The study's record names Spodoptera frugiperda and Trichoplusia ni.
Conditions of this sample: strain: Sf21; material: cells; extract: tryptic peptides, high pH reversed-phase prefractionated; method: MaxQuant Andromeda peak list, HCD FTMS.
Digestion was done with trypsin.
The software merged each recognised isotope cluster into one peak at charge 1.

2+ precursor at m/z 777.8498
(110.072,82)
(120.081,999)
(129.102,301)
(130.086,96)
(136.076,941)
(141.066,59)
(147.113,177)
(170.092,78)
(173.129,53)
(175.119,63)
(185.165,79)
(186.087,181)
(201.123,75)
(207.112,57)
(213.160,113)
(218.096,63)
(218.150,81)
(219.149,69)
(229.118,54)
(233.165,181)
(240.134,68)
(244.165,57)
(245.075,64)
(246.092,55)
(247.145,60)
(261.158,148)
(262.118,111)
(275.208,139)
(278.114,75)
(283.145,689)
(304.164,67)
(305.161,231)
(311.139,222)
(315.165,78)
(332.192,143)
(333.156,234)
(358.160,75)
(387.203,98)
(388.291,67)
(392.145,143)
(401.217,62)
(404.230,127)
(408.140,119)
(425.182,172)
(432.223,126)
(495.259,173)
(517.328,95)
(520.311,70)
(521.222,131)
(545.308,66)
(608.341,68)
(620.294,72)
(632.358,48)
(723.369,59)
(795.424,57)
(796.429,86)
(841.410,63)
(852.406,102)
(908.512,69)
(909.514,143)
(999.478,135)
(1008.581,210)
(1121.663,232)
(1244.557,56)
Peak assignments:
ion	m/z
y1	147.113
y2	218.150
y3	332.192
y4	495.259
y5	608.341
y6	723.369
y7	852.406
y8	999.478
y10	1244.557
b2	311.139
b3	425.182
y1-H2O	129.102
y1-NH3	130.086
y2-NH3	201.123
y3-NH3	315.165
a2	283.145
internal NA	186.087
internal NM-CO	218.096
internal DI	229.118
internal ED	245.075
internal NM	246.092
internal FN	262.118
internal YN	278.114
internal EDI	358.160
internal FED	392.145
internal EDIY	521.222
imm. F	120.081
imm. Y	136.076
Best candidate: YFNMFEDIYNAK [0.99]
Theoretical neutral mass: 1553.6861 Da; Precursor mass error: -0.7 ppm; Cleavages seen: 10 of 11; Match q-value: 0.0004